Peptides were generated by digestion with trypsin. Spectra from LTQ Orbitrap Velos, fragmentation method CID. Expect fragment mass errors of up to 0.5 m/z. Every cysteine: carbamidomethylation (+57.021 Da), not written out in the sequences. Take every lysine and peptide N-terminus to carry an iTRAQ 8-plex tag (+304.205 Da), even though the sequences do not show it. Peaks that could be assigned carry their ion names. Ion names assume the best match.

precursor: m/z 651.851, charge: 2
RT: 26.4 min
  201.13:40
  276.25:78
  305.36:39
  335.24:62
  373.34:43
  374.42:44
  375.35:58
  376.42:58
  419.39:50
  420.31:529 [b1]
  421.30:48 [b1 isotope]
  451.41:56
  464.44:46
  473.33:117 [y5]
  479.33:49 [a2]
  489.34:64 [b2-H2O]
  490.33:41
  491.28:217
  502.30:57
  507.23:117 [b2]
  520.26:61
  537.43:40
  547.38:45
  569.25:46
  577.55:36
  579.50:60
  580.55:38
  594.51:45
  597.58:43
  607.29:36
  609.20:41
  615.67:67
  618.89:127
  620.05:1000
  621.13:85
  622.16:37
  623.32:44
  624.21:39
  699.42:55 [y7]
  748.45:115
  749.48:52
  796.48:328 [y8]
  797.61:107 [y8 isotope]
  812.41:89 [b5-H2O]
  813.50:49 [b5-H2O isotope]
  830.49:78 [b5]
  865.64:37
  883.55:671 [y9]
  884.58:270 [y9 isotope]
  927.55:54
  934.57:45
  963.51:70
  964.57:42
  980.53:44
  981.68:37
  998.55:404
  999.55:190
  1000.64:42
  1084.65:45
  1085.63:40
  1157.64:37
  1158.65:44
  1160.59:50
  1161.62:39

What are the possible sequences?
DSPPEVAGAR
Est. probability: 0.98
Alternatives: none